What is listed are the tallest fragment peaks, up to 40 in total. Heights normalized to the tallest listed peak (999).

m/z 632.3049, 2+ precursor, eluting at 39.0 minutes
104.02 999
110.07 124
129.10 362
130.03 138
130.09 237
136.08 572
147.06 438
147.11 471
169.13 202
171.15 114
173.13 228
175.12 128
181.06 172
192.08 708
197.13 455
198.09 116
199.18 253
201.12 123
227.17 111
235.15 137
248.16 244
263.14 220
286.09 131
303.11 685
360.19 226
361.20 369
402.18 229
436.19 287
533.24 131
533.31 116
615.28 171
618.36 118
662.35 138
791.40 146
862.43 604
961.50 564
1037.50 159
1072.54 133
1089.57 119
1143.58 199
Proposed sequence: C[Propionamide]QVAEEWVTK, almost certain
PTMs: propionamide on C1
Stretches of unproven order: W7-V8
Ion assignments:
104.02 999 ?
110.07 124 ?
129.10 362 y1-H2O
130.03 138 ?
130.09 237 y1-NH3
136.08 572 ?
147.06 438 a1
147.11 471 y1
169.13 202 ?
171.15 114 ?
173.13 228 ?
175.12 128 ?
181.06 172 ?
192.08 708 ?
197.13 455 ?
198.09 116 ?
199.18 253 ?
201.12 123 ?
227.17 111 ?
235.15 137 ?
248.16 244 y2
263.14 220 ?
286.09 131 b2-NH3
303.11 685 b2
360.19 226 ?
361.20 369 ?
402.18 229 b3
436.19 287 ?
533.24 131 ?
533.31 116 y4
615.28 171 ?
618.36 118 ?
662.35 138 y5
791.40 146 y6
862.43 604 y7
961.50 564 y8
1037.50 159 ?
1072.54 133 y9-NH3
1089.57 119 y9
1143.58 199 ?

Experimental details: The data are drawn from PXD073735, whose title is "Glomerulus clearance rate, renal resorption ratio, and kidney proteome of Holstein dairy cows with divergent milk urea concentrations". The material is from Bos taurus. The proteins were cleaved with trypsin. Instrument used: Q Exactive HF.